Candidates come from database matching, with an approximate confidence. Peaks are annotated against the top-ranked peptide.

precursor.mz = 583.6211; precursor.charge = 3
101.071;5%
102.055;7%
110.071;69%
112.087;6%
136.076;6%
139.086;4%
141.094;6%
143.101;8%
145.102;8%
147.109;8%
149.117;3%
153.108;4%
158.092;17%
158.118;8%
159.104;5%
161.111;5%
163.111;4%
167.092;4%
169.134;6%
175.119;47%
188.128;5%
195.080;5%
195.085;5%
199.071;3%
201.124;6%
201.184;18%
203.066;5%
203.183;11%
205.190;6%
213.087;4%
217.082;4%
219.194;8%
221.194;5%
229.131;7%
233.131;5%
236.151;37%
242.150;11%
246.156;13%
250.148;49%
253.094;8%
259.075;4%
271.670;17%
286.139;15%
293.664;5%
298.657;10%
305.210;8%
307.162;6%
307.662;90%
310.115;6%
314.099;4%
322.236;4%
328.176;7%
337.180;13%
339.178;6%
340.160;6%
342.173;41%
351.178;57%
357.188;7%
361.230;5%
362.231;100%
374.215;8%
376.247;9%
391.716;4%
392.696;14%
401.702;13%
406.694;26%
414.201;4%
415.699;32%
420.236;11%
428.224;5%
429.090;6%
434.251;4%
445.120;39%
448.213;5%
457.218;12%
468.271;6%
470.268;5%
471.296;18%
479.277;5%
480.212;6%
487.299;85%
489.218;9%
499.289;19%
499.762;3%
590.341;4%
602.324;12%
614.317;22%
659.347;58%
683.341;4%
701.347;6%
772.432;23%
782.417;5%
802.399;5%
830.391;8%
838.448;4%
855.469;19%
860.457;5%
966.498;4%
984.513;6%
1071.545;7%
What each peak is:
175.119 → y_1 +R
246.156 → y_2 +A
374.215 → y_3 +Q
487.299 → y_4 +L
602.324 → y_5 +D
659.347 → y_6 +G
772.432 → y_7 +I
362.231 → b_1 +[+304.2054]-G
499.289 → b_2 +H
250.148 → b_2++
614.317 → b_3 +D
307.662 → b_3++
701.347 → b_4 +S
351.178 → b_4++
830.391 → b_5 +E
415.699 → b_5++
489.218 → b_6++ +M[+15.9949]
158.092 → y_1-NH3
229.131 → y_2-NH3
357.188 → y_3-NH3
470.268 → y_4-NH3
855.469 → y_8-CH4SO
984.513 → y_9-CH4SO
1071.545 → y_10-CH4SO
298.657 → b_3-H2O++
683.341 → b_4-H2O
342.173 → b_4-H2O++
406.694 → b_5-H2O++
480.212 → b_6-H2O++
471.296 → a_2
802.399 → a_5
199.071 → int. SE-H2O
203.066 → int. DS
217.082 → int. SE
242.150 → int. LQ
253.094 → int. HD
286.139 → int. IGD
414.201 → int. GDLQ
101.071 → immonium Q
102.055 → immonium E
110.071 → immonium H
112.087 → immonium R-NH3
305.210 → tag ion
Sequences that fit:
#1 [+304.2054]-GHDSEM[+15.9949]IGDLQAR [very strong, 99%]
Modifications: an iTRAQ 8-plex tag on the N-terminus and oxidation on M6
Calculated mass: 1747.8466 Da
Mass error: -2.9 ppm
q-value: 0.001
Protein: Rho-associated protein kinase 1 (Rock1, Q63644)

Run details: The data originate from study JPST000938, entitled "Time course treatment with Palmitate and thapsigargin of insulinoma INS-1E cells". The sample comes from Rattus rattus. The sample: material: INS-1E insulinoma cells; strain: INS-1E. Peptides were generated by digestion with trypsin. Peptides were fragmented with HCD and the spectra were recorded on LTQ Orbitrap Velos.